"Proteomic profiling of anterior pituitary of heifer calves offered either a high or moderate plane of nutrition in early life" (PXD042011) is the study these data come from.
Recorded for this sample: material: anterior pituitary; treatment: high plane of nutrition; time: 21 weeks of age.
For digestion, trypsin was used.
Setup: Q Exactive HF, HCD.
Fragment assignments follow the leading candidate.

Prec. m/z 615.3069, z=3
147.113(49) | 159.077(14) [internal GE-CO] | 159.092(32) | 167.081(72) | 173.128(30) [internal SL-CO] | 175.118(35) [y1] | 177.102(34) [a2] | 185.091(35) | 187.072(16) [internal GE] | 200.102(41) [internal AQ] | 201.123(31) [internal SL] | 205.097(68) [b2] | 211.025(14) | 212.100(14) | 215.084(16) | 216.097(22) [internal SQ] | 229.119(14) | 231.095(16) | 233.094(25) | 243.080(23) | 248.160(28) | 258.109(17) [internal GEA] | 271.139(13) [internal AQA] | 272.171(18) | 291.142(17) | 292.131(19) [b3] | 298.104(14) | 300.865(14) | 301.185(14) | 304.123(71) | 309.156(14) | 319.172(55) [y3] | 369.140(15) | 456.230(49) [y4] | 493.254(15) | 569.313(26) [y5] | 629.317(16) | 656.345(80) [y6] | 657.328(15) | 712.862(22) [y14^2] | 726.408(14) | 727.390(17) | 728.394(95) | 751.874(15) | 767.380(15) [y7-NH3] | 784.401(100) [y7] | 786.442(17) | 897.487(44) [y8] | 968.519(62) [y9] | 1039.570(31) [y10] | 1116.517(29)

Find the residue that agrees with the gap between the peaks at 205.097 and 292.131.
Observed difference: 87.034. Matching residue: serine (S). Residue mass: 87.032.

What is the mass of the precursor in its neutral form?
(m/z − 1.00728) × 3 = 1842.899 Da.

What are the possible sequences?
FGSQGEAQAAIQSLHGSR
Confidence in the match: almost certain, 99%

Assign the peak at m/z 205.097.
The ion observed at m/z 205.097 is b2. It represents the first 2 residues (FG), charge 1+.

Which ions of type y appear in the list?
y1, y3, y4, y5, y6, y7, y8, y9, y10 and y14.

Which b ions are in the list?
b2 and b3.